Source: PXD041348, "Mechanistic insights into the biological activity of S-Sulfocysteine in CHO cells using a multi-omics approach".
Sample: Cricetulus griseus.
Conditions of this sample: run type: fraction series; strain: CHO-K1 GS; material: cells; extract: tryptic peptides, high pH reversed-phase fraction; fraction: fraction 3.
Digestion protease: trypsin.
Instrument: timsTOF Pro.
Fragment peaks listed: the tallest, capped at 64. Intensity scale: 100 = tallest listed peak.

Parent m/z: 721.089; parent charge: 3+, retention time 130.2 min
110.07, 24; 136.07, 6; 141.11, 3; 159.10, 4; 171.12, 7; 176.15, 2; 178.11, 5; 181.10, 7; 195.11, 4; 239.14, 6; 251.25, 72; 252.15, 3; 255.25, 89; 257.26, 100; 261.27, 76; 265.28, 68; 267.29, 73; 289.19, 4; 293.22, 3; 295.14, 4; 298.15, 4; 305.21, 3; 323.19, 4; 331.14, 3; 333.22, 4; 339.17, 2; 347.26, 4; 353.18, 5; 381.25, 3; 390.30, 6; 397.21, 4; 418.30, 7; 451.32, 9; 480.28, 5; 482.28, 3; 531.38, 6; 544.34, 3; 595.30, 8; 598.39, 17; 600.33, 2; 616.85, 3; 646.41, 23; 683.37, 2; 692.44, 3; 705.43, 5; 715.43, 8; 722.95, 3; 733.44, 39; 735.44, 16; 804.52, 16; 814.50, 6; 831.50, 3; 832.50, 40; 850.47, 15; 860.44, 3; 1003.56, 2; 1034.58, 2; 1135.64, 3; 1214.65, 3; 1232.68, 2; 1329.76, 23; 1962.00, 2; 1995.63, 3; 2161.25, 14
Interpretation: [+304.2071]-LLDSVPPTAIDHFK[+304.2071] (firm, 99%)
PTMs: a TMTpro tag on the N-terminus and a TMTpro tag on K14
Elemental formula: C88[13C]14H163N19[15N]4O27
Calculated mass: 2160.2440 Da
Bonds covered: 13 of 13
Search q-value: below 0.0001
Order not shown by the fragments: none
Matched peaks: 110.07 -> imm(H); 305.21 -> cleaved tag; 390.30 -> a1; 418.30 -> b1; 451.32 -> y1; 480.28 -> internal-PPTAI; 482.28 -> y5++; 531.38 -> b2; 595.30 -> internal-PPTAID; 598.39 -> y2; 616.85 -> y8++; 646.41 -> b3; 715.43 -> b4-H2O; 733.44 -> b4; 735.44 -> y3; 804.52 -> a5; 814.50 -> b5-H2O; 832.50 -> b5; 850.47 -> y4; 1034.58 -> y6; 1135.64 -> y7; 1232.68 -> y8; 1329.76 -> y9; 2161.25 -> precursor